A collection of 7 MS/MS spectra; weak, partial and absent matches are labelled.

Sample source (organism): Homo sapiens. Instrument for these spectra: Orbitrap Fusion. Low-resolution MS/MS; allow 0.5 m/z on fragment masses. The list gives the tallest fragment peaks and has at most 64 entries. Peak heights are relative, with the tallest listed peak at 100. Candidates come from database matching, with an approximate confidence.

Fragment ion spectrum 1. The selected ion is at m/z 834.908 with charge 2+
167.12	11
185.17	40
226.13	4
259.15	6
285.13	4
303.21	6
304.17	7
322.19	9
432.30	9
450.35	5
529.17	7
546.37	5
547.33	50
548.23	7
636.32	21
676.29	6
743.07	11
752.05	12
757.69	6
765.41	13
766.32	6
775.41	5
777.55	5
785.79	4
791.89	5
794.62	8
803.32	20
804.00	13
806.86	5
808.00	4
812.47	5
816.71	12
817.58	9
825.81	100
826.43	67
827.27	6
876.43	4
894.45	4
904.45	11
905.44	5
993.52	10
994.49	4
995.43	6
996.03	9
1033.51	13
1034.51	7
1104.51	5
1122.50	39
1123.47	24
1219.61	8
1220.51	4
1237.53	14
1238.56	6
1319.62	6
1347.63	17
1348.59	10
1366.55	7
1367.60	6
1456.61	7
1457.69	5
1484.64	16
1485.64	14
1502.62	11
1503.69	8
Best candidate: R(+10)K(+8)EDEVEEWQHR(+10)
ID confidence: confident, 99%
Alternative assignments: none
Molecular formula: C51[13C]18H105N13[15N]10O24
Matched intensity: 70%
Backbone bonds with an ion: 11 of 11
Measured neutral mass: 1667.801 Da
Peak labels: y1 (185.17), y2 (322.19), y3 (450.35), y4 (636.32), y5 (765.41), y6 (894.45), y7 (993.52), y8 (1122.50), y9 (1237.53), y10 (1366.55), y11 (1502.62), y11²⁺ (752.05), b2 (303.21), b3 (432.30), b4 (547.33), b5 (676.29), b6 (775.41), b7 (904.45), b8 (1033.51), b9 (1219.61), b10 (1347.63), b11 (1484.64), y1-H2O (167.12), y2-H2O (304.17), y8-H2O (1104.51), b2-H2O (285.13), b4-H2O (529.17), a10 (1319.62), a11 (1456.61), b11²⁺ or y11-H2O²⁺ (743.07), prec-H2O²⁺ (825.81), b4 13C (548.23), y5 13C (766.32), b7 13C (905.44), y7 13C (994.49), b8 13C (1034.51), y8 13C (1123.47), y9 13C (1238.56), y10 13C (1367.60), y11 13C (1503.69)

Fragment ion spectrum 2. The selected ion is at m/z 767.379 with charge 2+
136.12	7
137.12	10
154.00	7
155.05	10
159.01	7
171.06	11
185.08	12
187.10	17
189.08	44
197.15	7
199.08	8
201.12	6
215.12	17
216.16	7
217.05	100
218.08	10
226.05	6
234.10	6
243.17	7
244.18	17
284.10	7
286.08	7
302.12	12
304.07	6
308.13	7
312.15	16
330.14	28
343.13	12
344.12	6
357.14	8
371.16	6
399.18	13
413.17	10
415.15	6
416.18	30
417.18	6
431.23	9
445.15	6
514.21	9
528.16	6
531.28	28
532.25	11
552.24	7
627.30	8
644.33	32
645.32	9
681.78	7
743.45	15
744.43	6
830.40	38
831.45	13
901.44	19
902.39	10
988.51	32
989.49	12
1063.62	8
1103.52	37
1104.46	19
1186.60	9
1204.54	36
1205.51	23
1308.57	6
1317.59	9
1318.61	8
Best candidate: SELTDSASVLDNFK(+8)
ID confidence: confident, 99%
Alternative assignments: none
Molecular formula: C59[13C]6H104N14[15N]2O26
Matched intensity: 75%
Backbone bonds with an ion: 11 of 13
Measured neutral mass: 1532.743 Da
Peak labels: y1 (155.05), y3 (416.18), y4 (531.28), y5 (644.33), y6 (743.45), y7 (830.40), y8 (901.44), y9 (988.51), y10 (1103.52), y10²⁺ (552.24), y11 (1204.54), y12 (1317.59), b2 (217.05), b3 (330.14), b4 (431.23), y1-H2O (137.12), y2-H2O (284.10), y3-NH3 (399.18), y4-NH3 (514.21), y5-NH3 (627.30), y11-H2O (1186.60), b2-H2O (199.08), b3-H2O (312.15), b4-H2O (413.17), b5-H2O (528.16), a2 (189.08), a3 or y2 (302.12), y3 13C (417.18), y4 13C (532.25), y5 13C (645.32), y6 13C (744.43), y7 13C (831.45), y8 13C (902.39), y9 13C (989.49), y10 13C (1104.46), y11 13C (1205.51), y12 13C (1318.61)

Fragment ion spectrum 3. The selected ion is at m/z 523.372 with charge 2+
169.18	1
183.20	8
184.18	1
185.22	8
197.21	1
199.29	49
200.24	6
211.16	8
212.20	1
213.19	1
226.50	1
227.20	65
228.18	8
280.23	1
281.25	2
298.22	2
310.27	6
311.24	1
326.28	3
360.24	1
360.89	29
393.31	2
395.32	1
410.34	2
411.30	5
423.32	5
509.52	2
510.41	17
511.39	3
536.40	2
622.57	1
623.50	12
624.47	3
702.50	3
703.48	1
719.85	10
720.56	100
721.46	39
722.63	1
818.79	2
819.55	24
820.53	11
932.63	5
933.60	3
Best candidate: ILVPLVLLR(+10)
ID confidence: confident, 99%
Alternative assignments: none
Molecular formula: C45[13C]6H94N8[15N]4O10
Matched intensity: 85%
Backbone bonds with an ion: 7 of 8
Measured neutral mass: 1044.729 Da
Peak labels: y1 (185.22), y3 (411.30), y4 (510.41), y5 (623.50), y6 (720.56), y6²⁺ (360.89), y7 (819.55), y7²⁺ (410.34), y8 (932.63), b2 (227.20), b3 (326.28), b4 (423.32), b5 (536.40), y6-H2O (702.50), a2 (199.29), y4 13C (511.39), y5 13C (624.47), y6 13C (721.46), y7 13C (820.53), y8 13C (933.60)

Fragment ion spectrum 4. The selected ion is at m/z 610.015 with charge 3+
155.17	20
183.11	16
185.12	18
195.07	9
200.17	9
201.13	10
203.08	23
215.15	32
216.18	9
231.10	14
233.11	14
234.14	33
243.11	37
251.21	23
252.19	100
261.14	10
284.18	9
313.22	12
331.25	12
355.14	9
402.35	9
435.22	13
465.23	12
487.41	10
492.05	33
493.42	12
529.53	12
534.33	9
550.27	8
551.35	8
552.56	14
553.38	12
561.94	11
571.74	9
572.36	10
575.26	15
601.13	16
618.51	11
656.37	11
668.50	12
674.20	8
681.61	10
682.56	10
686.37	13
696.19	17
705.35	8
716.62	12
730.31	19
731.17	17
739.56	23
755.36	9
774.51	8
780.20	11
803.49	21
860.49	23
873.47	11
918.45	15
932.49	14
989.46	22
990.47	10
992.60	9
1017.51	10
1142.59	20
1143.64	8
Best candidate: IELHGK(+8)PIEVEHSVPK(+8)
ID confidence: confident, 99%
Alternative assignments: none
Molecular formula: C70[13C]12H134N18[15N]4O24
Matched intensity: 46%
Backbone bonds with an ion: 12 of 15
Measured neutral mass: 1827.023 Da
Peak labels: y1 (155.17), y2 (252.19), y5 (575.26), y7 (803.49), y7²⁺ (402.35), y8 (932.49), y10 (1142.59), y10²⁺ (571.74), y12²⁺ (668.50), y13³⁺ (492.05), b2 (243.11), b5 (550.27), b6 (686.37), b12²⁺ (696.19), b13²⁺ (739.56), y2-H2O (234.14), b11-H2O²⁺ (618.51), a2 (215.15), a4 (465.23), b4 or b13³⁺ (493.42), y10 13C (1143.64)

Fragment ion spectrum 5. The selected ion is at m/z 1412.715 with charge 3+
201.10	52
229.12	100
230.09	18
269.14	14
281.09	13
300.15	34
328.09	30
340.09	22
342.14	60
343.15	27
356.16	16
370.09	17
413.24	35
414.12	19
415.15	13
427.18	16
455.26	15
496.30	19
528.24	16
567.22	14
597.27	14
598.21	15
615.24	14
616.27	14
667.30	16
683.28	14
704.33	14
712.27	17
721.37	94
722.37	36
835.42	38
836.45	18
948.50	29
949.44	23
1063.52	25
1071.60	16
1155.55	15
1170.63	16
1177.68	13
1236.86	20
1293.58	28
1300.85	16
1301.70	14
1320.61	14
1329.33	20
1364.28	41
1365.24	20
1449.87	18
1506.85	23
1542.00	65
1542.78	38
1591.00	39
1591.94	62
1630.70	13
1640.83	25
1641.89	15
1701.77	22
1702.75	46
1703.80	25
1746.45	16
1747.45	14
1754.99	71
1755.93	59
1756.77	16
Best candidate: no peptide assigned
Measured neutral mass: 4235.123 Da

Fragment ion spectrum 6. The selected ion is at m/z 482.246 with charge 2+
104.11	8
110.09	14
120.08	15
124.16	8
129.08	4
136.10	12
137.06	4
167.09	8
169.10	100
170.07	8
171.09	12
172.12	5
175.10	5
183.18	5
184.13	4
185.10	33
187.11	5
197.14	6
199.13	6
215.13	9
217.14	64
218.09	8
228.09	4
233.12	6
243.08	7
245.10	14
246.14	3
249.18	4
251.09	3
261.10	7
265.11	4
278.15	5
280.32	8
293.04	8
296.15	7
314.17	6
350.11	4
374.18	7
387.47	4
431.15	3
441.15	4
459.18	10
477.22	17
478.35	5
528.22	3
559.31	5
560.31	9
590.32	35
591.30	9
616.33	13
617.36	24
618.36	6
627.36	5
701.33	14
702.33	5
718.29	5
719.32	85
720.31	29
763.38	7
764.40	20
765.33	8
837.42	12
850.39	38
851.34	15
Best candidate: LMELYER(+10)
ID confidence: confident, 99%
Alternative assignments: none
Molecular formula: C36[13C]6H68N6[15N]4O13S
Matched intensity: 50%
Backbone bonds with an ion: 6 of 6
Measured neutral mass: 962.477 Da
Peak labels: y1 (185.10), y2 (314.17), y3 (477.22), y4 (590.32), y5 (719.32), y6 (850.39), b2 (245.10), b3 (374.18), y1-H2O (167.09), y2-H2O (296.15), y3-H2O (459.18), y5-H2O (701.33), a2 (217.14), imm(M) (104.11), imm(Y) (136.10), y3 13C (478.35), y4 13C (591.30), y5 13C (720.31), y6 13C (851.34)

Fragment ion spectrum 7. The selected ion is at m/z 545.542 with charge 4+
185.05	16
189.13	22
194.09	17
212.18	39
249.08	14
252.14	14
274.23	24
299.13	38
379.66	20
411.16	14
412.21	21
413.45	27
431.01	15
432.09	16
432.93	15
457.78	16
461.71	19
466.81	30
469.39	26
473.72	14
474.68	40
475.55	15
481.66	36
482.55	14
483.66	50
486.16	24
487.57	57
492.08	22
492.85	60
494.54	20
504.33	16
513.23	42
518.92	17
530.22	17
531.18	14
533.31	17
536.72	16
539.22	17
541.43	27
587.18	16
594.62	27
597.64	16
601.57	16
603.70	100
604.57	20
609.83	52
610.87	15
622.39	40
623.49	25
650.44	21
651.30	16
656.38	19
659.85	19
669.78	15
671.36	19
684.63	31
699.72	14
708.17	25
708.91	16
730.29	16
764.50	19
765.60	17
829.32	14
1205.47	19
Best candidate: DTK(+8)PNHHK(+8)PSSAVNHTISGK(+8)
ID confidence: confident, 99%
Alternative assignments: none
Molecular formula: C73[13C]18H147N25[15N]6O30
Matched intensity: 29%
Backbone bonds with an ion: 8 of 19
Measured neutral mass: 2178.139 Da
Peak labels: y2 (212.18), y3 (299.13), y4 (412.21), y5 (513.23), y7 (764.50), y12 (1205.47), y12²⁺ (603.70), y13²⁺ (671.36), y17³⁺ (609.83), y2-H2O (194.09), a2 (189.13), b8²⁺ or y14-H2O³⁺ (487.57)